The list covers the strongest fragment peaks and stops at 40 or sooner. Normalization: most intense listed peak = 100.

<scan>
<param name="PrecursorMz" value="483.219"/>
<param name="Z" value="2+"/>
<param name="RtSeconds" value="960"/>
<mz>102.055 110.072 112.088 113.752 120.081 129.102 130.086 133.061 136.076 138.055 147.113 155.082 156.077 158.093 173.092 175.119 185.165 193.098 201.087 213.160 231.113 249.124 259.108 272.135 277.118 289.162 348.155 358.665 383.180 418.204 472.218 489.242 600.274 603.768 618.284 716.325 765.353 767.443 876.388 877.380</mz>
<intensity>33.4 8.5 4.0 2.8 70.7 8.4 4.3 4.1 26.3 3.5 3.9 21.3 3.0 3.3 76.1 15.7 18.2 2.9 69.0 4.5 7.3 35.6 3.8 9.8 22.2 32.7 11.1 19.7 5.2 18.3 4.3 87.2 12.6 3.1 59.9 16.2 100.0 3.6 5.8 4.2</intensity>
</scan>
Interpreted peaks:
175.119 y1
289.162 y2
418.204 y3
489.242 y4
618.284 y5
765.353 y6
383.180 y6 2+
201.087 b2
348.155 b3
158.093 y1-NH3
272.135 y2-NH3
472.218 y4-NH3
600.274 y5-H2O
876.388 y7-H2O
173.092 a2
249.124 int(EF-CO)
259.108 int(EF-H2O)
277.118 int(EF)
102.055 E immonium
112.088 R-NH3 immonium
120.081 F immonium
ID: AEFEAENR, 99%
PTMs: none; Chemical formula: C40H60N12O16; Monoisotopic mass: 964.4250 Da; Explained intensity: 80%; Bonds covered: 6 of 7; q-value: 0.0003; Source protein: DNA-directed RNA polymerase subunit beta' (rpoC, P9WGY7); Location: 1184-1191; Taxon: Mycobacterium tuberculosis

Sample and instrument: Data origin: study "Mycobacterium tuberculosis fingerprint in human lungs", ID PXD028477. Organisms in this study: Homo sapiens and Mycobacterium tuberculosis H37Rv. Recorded for this sample: material: exhaled breath condensate; extract: total protein, trypsin digest. Protein cleavage by trypsin. Instrument of acquisition: Q Exactive HF-X.